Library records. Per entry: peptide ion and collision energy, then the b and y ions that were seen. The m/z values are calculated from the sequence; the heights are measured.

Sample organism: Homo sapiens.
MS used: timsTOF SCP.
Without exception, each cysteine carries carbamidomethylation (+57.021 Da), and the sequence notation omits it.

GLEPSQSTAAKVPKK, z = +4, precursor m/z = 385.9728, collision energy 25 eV
> 275.21,626 "y2"
> 300.16,204 "b3"
> 335.73,788 "y6 2+"
> 371.25,668 "y7 2+"
> 372.26,915 "y3"
> 397.21,422 "b4"
> 421.78,999 "y8 2+"
> 465.29,711 "y9 2+"
> 471.33,781 "y4"
> 484.24,450 "b5"
> 529.32,844 "y10 2+"
> 572.84,63 "y11 2+"
> 599.42,352 "y5"
> 621.36,549 "y12 2+"
> 670.46,302 "y6"
> 741.50,633 "y7"
> 842.55,471 "y8"
> 929.58,584 "y9"
> 1057.64,289 "y10"

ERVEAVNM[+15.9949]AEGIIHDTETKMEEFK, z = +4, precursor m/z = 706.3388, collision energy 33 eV
> 286.15,469 "b2"
> 294.18,121 "y2"
> 399.71,692 "b7 2+"
> 423.22,288 "y3"
> 473.23,999 "b8 2+"
> 508.75,599 "b9 2+"
> 514.26,242 "b4"
> 552.27,362 "y4"
> 571.77,302 "y9 2+"
> 573.27,530 "b10 2+"
> 585.30,297 "b5"
> 601.78,627 "b11 2+"
> 683.31,232 "y5"
> 684.37,274 "b6"
> 697.82,246 "y11 2+"
> 798.41,223 "b7"
> 839.41,808 "y14 2+"
> 840.90,237 "b15 2+"
> 903.93,599 "y15 2+"
> 939.45,246 "y16 2+"
> 945.45,553 "b8"
> 1016.48,372 "b9"

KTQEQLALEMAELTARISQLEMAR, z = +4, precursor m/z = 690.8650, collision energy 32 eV
> 364.70,999 "b6 2+"
> 377.20,360 "y3"
> 487.25,149 "b4"
> 506.24,832 "y4"
> 521.28,751 "b9 2+"
> 586.80,769 "b10 2+"
> 587.82,894 "y10 2+"
> 615.31,279 "b5"
> 638.35,968 "y11 2+"
> 694.89,608 "y12 2+"
> 728.39,403 "b6"
> 759.41,509 "y13 2+"
> 794.93,440 "y14 2+"
> 799.43,440 "b7"
> 834.41,490 "y7"
> 860.45,652 "y15 2+"
> 912.51,391 "b8"
> 1041.56,124 "b9"

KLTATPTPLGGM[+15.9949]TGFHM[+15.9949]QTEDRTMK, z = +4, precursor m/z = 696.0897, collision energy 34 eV
> 343.23,310 "b3"
> 357.21,460 "b7 2+"
> 405.74,362 "b8 2+"
> 414.27,296 "b4"
> 515.32,628 "b5"
> 612.37,300 "b6"
> 646.79,561 "y10 2+"
> 713.42,999 "b7"
> 799.36,318 "y13 2+"
> 813.92,371 "b16 2+"
> 880.42,181 "y7"
> 901.39,429 "y15 2+"
> 923.56,265 "b9"
> 929.90,40 "y16 2+"
> 980.58,327 "b10"
> 986.44,380 "y17 2+"
> 1034.97,579 "y18 2+"
> 1066.51,261 "b20 2+"

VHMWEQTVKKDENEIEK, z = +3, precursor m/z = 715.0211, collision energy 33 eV
> 237.13,926 "b2"
> 276.16,561 "y2"
> 368.18,503 "b3"
> 632.32,547 "y5"
> 811.36,175 "b6"
> 876.39,598 "y7"
> 888.44,999 "y14 2+"
> 953.96,744 "y15 2+"
> 1004.49,576 "y8"

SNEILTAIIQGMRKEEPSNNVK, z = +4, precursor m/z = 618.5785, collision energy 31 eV
> 331.12,793 "b3"
> 444.21,512 "b4"
> 557.29,710 "b5"
> 658.34,388 "b6"
> 694.85,759 "y12 2+"
> 729.38,867 "b7"
> 758.88,776 "y13 2+"
> 815.42,999 "y14 2+"
> 871.96,685 "y15 2+"
> 907.48,768 "b16 2+"
> 958.01,818 "y17 2+"

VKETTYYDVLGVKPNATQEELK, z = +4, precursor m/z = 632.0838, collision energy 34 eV
> 228.17,595 "b2"
> 260.20,694 "y2"
> 357.21,404 "b3"
> 389.24,879 "y3"
> 443.22,900 "b7 2+"
> 458.26,128 "b4"
> 500.73,935 "b8 2+"
> 518.28,595 "y4"
> 559.31,453 "b5"
> 579.31,758 "y10 2+"
> 628.85,858 "y11 2+"
> 657.36,737 "y12 2+"
> 713.90,999 "y13 2+"
> 722.37,652 "b6"
> 747.39,503 "y6"
> 818.43,673 "y7"
> 820.95,701 "y15 2+"
> 885.44,468 "b7"
> 932.47,439 "y8"
> 1000.46,517 "b8"
> 1004.52,609 "b18 2+"
> 1029.52,794 "y9"
> 1099.53,411 "b9"
> 1149.58,64 "y20 2+"
> 1157.62,269 "y10"

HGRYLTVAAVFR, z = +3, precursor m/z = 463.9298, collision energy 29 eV
> 257.63,677 "b4 2+"
> 314.17,708 "b5 2+"
> 322.19,396 "y2"
> 351.19,423 "b3"
> 364.70,687 "b6 2+"
> 414.23,592 "b7 2+"
> 421.26,666 "y3"
> 449.75,999 "b8 2+"
> 485.27,571 "b9 2+"
> 492.29,677 "y4"
> 514.25,354 "b4"
> 563.33,624 "y5"
> 626.86,846 "y11 2+"
> 627.34,608 "b5"
> 662.40,745 "y6"
> 728.38,634 "b6"
> 763.45,338 "y7"
> 969.53,724 "b9"

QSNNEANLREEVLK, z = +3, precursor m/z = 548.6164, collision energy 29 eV
> 260.20,381 "y2"
> 359.27,391 "y3"
> 387.23,139 "y6 2+"
> 443.77,417 "y7 2+"
> 488.31,618 "y4"
> 500.79,556 "y8 2+"
> 514.25,803 "b9 2+"
> 536.31,659 "y9 2+"
> 573.23,494 "b5"
> 578.77,690 "b10 2+"
> 600.83,639 "y10 2+"
> 617.35,731 "y5"
> 657.85,999 "y11 2+"
> 692.83,582 "b12 2+"
> 714.88,649 "y12 2+"
> 749.37,62 "b13 2+"
> 758.39,479 "y13 2+"
> 773.45,283 "y6"
> 886.54,118 "y7"
> 1000.58,350 "y8"
> 1071.62,304 "y9"

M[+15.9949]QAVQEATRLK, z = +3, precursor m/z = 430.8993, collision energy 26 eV
> 294.70,275 "y5 2+"
> 347.14,320 "b3"
> 416.30,211 "y3"
> 423.25,238 "y7 2+"
> 446.21,340 "b4"
> 472.78,282 "y8 2+"
> 508.30,275 "y9 2+"
> 517.35,455 "y4"
> 574.27,272 "b5"
> 588.38,608 "y5"
> 703.31,326 "b6"
> 717.43,999 "y6"
> 845.48,364 "y7"

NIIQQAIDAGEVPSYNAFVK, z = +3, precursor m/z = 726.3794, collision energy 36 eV
> 341.22,537 "b3"
> 393.25,646 "y3"
> 463.24,904 "y8 2+"
> 464.29,578 "y4"
> 469.28,544 "b4"
> 578.33,313 "y5"
> 597.34,435 "b5"
> 668.37,306 "b6"
> 741.39,387 "y6"
> 781.46,340 "b7"
> 828.43,455 "y7"
> 896.48,999 "b8"
> 925.48,612 "y8"
> 967.52,496 "b9"
> 1024.55,761 "y9"
> 1153.58,204 "b11"
> 1396.67,360 "y13"

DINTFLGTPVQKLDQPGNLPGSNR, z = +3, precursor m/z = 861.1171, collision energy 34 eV
> 289.16,682 "y2"
> 343.16,623 "b3"
> 433.22,311 "y4"
> 444.21,999 "b4"
> 456.24,644 "y9 2+"
> 530.27,478 "y5"
> 591.28,746 "b5"
> 634.32,489 "y12 2+"
> 704.36,354 "b6"
> 714.40,779 "b13 2+"
> 761.38,381 "b7"
> 771.91,398 "b14 2+"
> 814.42,505 "y8"
> 835.94,521 "b15 2+"
> 860.46,634 "y16 2+"
> 862.43,430 "b8"
> 910.98,419 "y17 2+"
> 911.47,774 "y9"
> 939.50,784 "y18 2+"
> 970.00,585 "b18 2+"
> 996.04,559 "y19 2+"
> 1026.54,440 "b19 2+"
> 1069.57,457 "y20 2+"
> 1120.10,719 "y21 2+"
> 1177.12,414 "y22 2+"
> 1186.61,354 "b11"